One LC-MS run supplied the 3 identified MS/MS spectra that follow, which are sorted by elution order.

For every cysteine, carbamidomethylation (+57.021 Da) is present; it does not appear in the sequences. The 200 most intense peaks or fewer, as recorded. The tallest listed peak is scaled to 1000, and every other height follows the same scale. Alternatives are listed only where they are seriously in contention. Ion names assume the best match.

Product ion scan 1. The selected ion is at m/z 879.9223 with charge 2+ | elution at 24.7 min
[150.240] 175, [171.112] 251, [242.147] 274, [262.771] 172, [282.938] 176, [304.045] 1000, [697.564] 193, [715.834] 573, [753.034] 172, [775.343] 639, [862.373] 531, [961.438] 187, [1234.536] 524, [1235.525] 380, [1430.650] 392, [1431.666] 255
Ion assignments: b2 = 171.11 | b3 = 242.15 | y14++ = 715.83 | y7 = 775.34 | y8 = 862.37 | y9 = 961.44 | y12 = 1234.54 | y14 = 1430.65
Peptide: VAASPVGSEVSPSEEEGK, high
Formula: C73H119N19O31
Calculated monoisotopic mass: 1757.8319 Da
Precursor mass error: -1.1 ppm
Bonds covered: 7 of 17

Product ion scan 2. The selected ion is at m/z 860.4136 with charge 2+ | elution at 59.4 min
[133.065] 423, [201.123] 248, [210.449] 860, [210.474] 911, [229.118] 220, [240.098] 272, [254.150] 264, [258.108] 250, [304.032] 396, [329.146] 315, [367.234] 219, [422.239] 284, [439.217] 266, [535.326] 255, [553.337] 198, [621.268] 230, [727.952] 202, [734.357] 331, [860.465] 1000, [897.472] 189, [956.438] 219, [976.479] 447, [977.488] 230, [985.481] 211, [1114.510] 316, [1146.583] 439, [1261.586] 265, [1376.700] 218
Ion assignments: a2 = 201.12 | b2 = 229.12 | y5 = 621.27 | y6 = 734.36 | y8 = 976.48 | y8 isotope = 977.49 | y10 = 1146.58 | y12 = 1376.70
Peptide: VEDTEGILELSEEEK, high
Formula: C72H118N16O32
Calculated monoisotopic mass: 1718.8098 Da
Precursor mass error: +1.7 ppm
Bonds covered: 6 of 14

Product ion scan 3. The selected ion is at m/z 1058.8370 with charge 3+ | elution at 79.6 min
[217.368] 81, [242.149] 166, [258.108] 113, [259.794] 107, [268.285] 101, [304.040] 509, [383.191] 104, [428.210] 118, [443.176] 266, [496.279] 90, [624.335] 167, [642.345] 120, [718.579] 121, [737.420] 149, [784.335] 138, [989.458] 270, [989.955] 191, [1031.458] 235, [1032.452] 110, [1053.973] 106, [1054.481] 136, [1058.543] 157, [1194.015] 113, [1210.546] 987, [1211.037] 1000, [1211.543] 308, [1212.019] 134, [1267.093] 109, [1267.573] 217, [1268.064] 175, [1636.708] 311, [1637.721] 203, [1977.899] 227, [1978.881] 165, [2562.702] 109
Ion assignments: b3 = 242.15 | int. AAD = 258.11 | b5 = 428.21 | int. PTDE = 443.18 | b7-H2O = 624.34 | b7 = 642.35 | b8-H2O = 737.42 | y16++ = 989.46 | y16++ isotope = 989.96 | y8 = 1031.46 | y8 isotope = 1032.45 | y17++ = 1053.97 | y17++ isotope = 1054.48 | y20++ = 1210.55 | y21++ = 1267.09 | y13 = 1636.71 | y13 isotope = 1637.72 | y16 = 1977.90
Peptide: AVAADLTLPTDEPMIAEYELPREEEDEK, high
Formula: C137H216N32O52S
Calculated monoisotopic mass: 3173.4962 Da
Precursor mass error: -2.2 ppm
Bonds covered: 8 of 27

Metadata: This sample is of Toxoplasma gondii origin. The study characterizes a predicted protein phosphatase 2A complex (PP2A-2) and Daughter Cell Scaffold proteins needed for cytokinetic abscission in Toxoplasma gondii tachyzoites. Co-immunoprecipitation of epitope-tagged PP2A-A2 (myc) and PP2A-C2 (Ty) from conditional knockdown strains, with the parental DiCre strain as control, was analysed by mass spectrometry to find interacting partners, in one biological replicate; the soluble input fraction was also analysed. The digestion used trypsin. The mass spectrometer used for acquisition was Q Exactive HF.